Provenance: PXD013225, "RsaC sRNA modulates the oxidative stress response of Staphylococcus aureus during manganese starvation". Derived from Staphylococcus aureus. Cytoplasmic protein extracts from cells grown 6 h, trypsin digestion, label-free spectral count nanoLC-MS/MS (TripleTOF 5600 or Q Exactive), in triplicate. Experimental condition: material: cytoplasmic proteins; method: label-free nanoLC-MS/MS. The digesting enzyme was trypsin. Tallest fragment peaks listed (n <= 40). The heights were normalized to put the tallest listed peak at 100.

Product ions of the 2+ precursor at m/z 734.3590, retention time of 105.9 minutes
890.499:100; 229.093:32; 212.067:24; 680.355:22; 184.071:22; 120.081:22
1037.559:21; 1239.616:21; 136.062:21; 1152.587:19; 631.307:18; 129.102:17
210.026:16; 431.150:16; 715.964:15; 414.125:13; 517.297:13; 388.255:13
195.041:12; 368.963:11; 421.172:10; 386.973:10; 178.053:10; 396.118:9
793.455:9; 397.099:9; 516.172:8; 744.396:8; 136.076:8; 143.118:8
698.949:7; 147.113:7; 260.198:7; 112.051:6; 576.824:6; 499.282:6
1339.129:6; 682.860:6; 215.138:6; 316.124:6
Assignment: NNSDFPIYEQIK
Probability correct: 0.99
Mods: none | Elemental formula: C66H98N16O22 | Error: -0.5 ppm | Intensity explained: 68% | Bonds covered: 10 of 11 | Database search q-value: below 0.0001 | Observed mass: 1466.703 Da
Fragment matches: 147.113 y1, 260.198 y2, 388.255 y3, 517.297 y4, 680.355 y5, 793.455 y6, 890.499 y7, 1037.559 y8, 1152.587 y9, 1239.616 y10, 229.093 b2, 316.124 b3, 431.150 b4, 129.102 y1-H2O, 499.282 y4-H2O, 212.067 b2-NH3, 414.125 b4-NH3, 421.172 internal YEQ, 631.307 internal PIYEQ, 744.396 internal PIYEQI, 120.081 imm. F, 136.076 imm. Y